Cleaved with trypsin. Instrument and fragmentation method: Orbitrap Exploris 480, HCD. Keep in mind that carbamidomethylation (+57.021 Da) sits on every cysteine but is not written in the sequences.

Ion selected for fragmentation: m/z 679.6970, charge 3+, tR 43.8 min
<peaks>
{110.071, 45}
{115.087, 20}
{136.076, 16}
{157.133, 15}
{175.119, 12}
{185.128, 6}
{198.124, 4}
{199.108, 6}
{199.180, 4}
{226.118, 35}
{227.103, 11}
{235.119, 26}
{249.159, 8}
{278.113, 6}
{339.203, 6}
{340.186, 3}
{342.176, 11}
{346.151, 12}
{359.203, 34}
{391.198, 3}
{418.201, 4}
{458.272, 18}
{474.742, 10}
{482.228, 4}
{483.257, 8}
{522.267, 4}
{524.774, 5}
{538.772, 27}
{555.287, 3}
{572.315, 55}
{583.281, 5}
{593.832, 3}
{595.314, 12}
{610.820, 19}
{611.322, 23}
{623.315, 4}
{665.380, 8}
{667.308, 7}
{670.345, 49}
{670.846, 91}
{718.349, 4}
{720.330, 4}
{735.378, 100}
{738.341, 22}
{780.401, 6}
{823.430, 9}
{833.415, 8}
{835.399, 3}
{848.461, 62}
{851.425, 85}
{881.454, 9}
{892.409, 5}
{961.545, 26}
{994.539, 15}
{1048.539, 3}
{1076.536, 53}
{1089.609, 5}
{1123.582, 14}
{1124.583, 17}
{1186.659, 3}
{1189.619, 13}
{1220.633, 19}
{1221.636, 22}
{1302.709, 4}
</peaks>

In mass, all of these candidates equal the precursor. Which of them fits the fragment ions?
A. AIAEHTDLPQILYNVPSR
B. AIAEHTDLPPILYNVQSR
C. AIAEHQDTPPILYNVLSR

Selected: A, AIAEHTDLPQILYNVPSR. A count of matched b and y ions gives 21 for A, 10 for B and 4 for C.

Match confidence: confident
Peak identities: y1 (175.119) | y3 (359.203) | y4 (458.272) | y5 (572.315) | y6 (735.378) | y7 (848.461) | y8 (961.545) | y9 (1089.609) | y10 (1186.659) | y10^2 (593.832) | b2 (185.128) | b5 (522.267) | b6 (623.315) | b7 (738.341) | b8 (851.425) | b9^2 (474.742) | b10 (1076.536) | b10^2 (538.772) | b11 (1189.619) | b11^2 (595.314) | b12 (1302.709) | y3-NH3 (342.176) | y5-NH3 (555.287) | y6-NH3 (718.349) | b7-H2O (720.330) | b8-H2O (833.415) | a2 (157.133) | a8 (823.430) | a10 (1048.539) | int(PQ-CO) (198.124) | int(PQ) (226.118) | int(YN) (278.113) | int(LPQ) (339.203) | int(LYN) (391.198) | imm. H (110.071) | imm. Y (136.076)
Likely co-fragmented peptide: HPELTDMVIFR, 2+, precursor 679.35. Ions: b2 (235.119) | y5 (665.380) | y6 (780.401) | y7 (881.454) | y8 (994.539) | y9 (1123.582) | y10 (1220.633)